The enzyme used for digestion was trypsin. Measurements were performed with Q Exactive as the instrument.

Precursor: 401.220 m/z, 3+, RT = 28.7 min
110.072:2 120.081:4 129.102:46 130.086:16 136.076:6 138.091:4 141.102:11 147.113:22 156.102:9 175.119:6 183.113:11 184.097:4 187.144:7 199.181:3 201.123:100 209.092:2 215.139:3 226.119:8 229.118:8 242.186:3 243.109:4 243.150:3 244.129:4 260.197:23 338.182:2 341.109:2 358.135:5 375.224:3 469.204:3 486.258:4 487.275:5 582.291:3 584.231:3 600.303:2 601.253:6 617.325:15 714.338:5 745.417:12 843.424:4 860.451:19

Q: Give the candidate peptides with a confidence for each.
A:
1) DLIDKNQDLK (confidence 99%)

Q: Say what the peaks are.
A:
- 147.11: y1
- 260.20: y2
- 375.22: y3
- 617.33: y5
- 745.42: y6
- 860.45: y7
- 487.28: y8²⁺
- 229.12: b2
- 129.10: y1-H2O
- 130.09: y1-NH3
- 242.19: y2-H2O
- 486.26: y4-NH3
- 600.30: y5-NH3
- 843.42: y7-NH3
- 201.12: a2
- 243.11: NQ internal
- 244.13: DK internal
- 358.14: NQD internal

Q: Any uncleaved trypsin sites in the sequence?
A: The peptide has 1, after K5.

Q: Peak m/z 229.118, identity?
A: The peak at m/z 229.118 belongs to b2, i.e. the first 2 residues (DL), charge 1+.